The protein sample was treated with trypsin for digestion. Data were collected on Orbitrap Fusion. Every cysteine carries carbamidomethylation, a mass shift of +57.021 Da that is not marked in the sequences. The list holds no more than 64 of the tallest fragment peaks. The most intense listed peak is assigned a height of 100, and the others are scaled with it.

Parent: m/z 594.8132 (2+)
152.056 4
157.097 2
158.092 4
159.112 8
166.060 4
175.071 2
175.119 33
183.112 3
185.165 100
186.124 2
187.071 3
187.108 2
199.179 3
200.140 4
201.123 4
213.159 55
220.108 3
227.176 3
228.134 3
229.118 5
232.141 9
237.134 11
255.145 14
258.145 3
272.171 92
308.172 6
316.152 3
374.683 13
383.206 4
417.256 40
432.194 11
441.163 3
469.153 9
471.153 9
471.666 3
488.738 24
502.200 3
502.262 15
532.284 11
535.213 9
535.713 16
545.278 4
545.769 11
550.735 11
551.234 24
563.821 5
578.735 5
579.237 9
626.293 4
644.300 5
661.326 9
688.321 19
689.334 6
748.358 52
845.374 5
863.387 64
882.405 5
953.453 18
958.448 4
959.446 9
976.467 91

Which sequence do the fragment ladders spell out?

Precursor m/z 594.8132, charge 2+, neutral mass 1187.612 Da.

Start at 19.018 (water plus a proton) and follow the y series from the C-terminus:
y1 175.119: +156.101 = R
y2 232.141: +57.022 = G
y4 417.256: +185.115 = a gap that may be G + K (this step gives no order)
y5 532.284: +115.028 = D
y6 661.326: +129.042 = E
y7 748.358: +87.032 = S
y8 863.387: +115.029 = D
y9 976.467: +113.080 = L/I
Last y -> MH+ (whole peptide): 212.15 = a gap that may be L/I + V (this step gives no order)

Partial sequence: (212.15 Da)LDSED(185.115 Da)GR. L is written for L/I.

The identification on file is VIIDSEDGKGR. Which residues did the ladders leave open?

The gap of 212.15 is VI, calculated 212.152.
The gap of 185.115 is GK, calculated 185.116.
Peptide mass: 1187.615 Da (calculated).

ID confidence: very strong, 99%
Peaks accounted for: y1-NH3+ at 158.09; y1+ at 175.12; a2+ at 185.17; internal-GK at 186.12; internal-II-CO at 199.18; internal-ID-CO at 201.12; b2+ at 213.16; internal-II at 227.18; internal-ID at 229.12; y2+ at 232.14; internal-IDS at 316.15; y7++ at 374.68; y4+ at 417.26; y8++ at 432.19; y9++ at 488.74; y5+ at 532.28; y10++ at 545.28; y6-NH3+ at 644.30; y6+ at 661.33; y7+ at 748.36; y8-H2O+ at 845.37; y8+ at 863.39; y9-NH3+ at 959.45; y9+ at 976.47